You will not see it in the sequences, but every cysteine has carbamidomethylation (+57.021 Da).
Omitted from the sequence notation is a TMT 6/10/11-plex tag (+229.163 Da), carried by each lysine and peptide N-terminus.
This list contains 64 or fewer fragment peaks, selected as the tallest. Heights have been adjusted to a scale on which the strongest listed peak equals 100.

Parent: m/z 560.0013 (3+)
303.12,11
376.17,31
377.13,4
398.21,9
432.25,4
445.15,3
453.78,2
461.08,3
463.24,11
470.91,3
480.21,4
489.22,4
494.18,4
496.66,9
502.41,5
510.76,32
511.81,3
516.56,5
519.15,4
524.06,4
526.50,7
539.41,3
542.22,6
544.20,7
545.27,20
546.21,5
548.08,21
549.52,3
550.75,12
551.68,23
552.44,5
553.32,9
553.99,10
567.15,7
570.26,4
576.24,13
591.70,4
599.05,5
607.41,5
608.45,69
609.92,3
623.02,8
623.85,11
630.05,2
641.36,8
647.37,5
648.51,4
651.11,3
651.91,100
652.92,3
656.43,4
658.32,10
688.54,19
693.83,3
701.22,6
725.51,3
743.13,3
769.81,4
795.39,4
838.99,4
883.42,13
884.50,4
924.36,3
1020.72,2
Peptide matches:
* LQVALEHILEQR (0.99)
Mods: only the fixed ones | Elemental formula: C72[13C]4H129N20[15N]O21 | Monoisotopic mass: 1676.9776 Da | Bonds covered: 8 of 11 | From protein: DENN domain-containing protein 2A (DENND2A, Q9ULE3) | Species: Homo sapiens | Order not fixed by the main ion series: L1-V3, Q11-R12
Marked peaks: 303.12 = y2; 398.21 = y6^2; 432.25 = y3; 463.24 = y7^2; 510.76 = b7^2; 545.27 = y4; 546.21 = y4 M+1; 553.32 = b3-17; 553.99 = precursor-18^3; 570.26 = b3; 623.85 = b9^2; 641.36 = b4; 658.32 = y5; 688.54 = b10^2; 795.39 = y6; 883.42 = b6; 884.50 = b6 M+1; 924.36 = y7

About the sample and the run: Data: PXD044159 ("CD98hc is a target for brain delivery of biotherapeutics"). Sample: Homo sapiens. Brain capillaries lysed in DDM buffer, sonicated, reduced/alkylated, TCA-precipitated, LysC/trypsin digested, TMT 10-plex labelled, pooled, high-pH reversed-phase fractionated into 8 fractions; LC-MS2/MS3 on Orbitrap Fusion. For digestion, trypsin was used. MS instrument: Orbitrap Fusion | fragmentation: CID. Fragment masses are of low resolution, good to about 0.5 m/z.